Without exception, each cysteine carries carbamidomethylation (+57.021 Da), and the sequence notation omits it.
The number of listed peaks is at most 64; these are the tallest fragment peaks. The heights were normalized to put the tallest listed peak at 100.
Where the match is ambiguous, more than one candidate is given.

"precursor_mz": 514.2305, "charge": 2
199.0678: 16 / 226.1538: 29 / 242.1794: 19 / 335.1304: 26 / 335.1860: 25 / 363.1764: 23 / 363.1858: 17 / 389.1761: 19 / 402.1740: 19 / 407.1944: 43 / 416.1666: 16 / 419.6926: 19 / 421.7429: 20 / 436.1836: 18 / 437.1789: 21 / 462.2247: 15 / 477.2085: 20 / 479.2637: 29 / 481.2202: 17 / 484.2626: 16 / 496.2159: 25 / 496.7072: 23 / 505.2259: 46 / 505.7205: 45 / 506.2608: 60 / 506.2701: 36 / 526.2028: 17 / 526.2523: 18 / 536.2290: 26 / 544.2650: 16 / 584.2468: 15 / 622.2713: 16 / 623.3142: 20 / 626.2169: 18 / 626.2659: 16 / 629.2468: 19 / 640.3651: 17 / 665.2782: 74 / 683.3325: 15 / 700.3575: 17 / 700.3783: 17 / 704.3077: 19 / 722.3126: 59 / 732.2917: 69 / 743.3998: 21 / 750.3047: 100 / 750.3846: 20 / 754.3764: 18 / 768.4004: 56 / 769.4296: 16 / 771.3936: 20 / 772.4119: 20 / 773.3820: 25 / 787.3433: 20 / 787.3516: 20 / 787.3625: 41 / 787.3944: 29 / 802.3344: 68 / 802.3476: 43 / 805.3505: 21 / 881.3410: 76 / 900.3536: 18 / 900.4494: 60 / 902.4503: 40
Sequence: KN[-17.0265]HEEEMK [45%]
Fragment matches:
m/z 407.1944: y3+
m/z 665.2782: y5+
m/z 802.3344: y6+
m/z 363.1764: b3+
m/z 750.3047: b6+
m/z 881.3410: b7+
m/z 732.2917: b6-H2O+
m/z 505.2259: parent-H2O++

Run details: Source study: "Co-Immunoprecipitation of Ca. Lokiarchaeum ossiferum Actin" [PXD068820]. Source organism: Candidatus Lokiarchaeum ossiferum. The study asks which proteins interact with the archaeal actin homologue (Lokiactin) in the Asgard archaeon Candidatus Lokiarchaeum ossiferum, as part of work on actin-dependent protrusion dynamics and crawling motility. Formaldehyde-crosslinked enrichment cultures were lysed, and Lokiactin complexes were immunoprecipitated with an anti-Lokiactin antibody, with IgG beads as the negative control, in replicate pull-downs. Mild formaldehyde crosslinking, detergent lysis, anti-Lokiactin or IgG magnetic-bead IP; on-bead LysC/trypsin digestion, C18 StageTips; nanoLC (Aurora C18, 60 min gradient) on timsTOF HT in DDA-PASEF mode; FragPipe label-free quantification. Sample details: material: formaldehyde-crosslinked cell lysate; treatment: anti-Lokiactin antibody pull-down; extract: immunoprecipitation, on-bead digest. The sample was digested using trypsin. Recorded on timsTOF HT.